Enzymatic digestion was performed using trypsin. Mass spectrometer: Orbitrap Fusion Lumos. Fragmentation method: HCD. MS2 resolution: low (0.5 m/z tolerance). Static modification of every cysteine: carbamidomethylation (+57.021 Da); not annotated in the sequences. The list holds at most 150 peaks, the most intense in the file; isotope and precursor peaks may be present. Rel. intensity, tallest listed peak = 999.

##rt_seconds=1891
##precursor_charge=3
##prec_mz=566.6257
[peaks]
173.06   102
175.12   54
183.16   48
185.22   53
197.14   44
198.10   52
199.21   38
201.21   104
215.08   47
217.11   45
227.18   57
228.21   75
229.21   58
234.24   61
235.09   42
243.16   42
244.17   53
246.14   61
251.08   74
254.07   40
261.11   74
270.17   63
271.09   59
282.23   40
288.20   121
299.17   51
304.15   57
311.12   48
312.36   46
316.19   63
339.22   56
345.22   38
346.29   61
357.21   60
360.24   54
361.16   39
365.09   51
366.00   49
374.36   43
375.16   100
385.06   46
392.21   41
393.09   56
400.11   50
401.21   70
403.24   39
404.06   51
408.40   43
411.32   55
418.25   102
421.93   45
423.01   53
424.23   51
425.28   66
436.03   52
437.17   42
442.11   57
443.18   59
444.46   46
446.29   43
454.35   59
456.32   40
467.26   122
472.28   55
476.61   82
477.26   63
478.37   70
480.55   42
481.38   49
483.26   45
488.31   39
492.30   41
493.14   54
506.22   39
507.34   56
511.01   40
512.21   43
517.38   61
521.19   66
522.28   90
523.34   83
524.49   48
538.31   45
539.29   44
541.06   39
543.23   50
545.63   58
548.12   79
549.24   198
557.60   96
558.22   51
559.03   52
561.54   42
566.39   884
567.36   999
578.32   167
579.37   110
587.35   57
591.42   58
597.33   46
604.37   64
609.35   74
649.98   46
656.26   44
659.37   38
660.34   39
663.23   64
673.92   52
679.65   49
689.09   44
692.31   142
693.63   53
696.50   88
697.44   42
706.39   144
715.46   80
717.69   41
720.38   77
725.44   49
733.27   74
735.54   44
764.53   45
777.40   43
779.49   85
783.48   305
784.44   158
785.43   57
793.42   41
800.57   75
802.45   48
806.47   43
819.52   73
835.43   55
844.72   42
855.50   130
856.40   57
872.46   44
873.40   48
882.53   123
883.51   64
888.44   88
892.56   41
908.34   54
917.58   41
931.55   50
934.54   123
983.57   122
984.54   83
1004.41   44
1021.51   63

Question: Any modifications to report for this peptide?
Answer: The answer is no.

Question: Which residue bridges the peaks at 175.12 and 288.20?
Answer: Gap: 113.08 | Match: leucine or isoleucine (L/I) | Residue mass: 113.08

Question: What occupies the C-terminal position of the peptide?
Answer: Arginine [R].

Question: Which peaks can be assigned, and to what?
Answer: 175.12 (y1 +R), 288.20 (y2 +I), 425.28 (y3 +H), 522.28 (y4 +P), 609.35 (y5 +S), 696.50 (y6 +S), 783.48 (y7 +S), 392.21 (y7^2), 882.53 (y8 +V), 983.57 (y9 +T), 492.30 (y9^2), 549.24 (y10^2 +L), 246.14 (b2 +MN), 375.16 (b3 +E), 488.31 (b4 +L), 715.46 (b6 +NL), 697.44 (y6 isotope), 784.44 (y7 isotope), 883.51 (y8 isotope)

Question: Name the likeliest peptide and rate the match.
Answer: MNELNLTVSSSPHIR
Confidence: 99%

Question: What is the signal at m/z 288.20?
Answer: m/z 288.20 is labelled y2, which refers to the last 2 residues (IR), charge 1+.

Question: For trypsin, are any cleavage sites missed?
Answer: The peptide contains none.

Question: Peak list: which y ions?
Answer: y1, y2, y3, y4, y5, y6, y7, y8, y9 and y10.

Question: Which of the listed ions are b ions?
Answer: b2, b3, b4 and b6.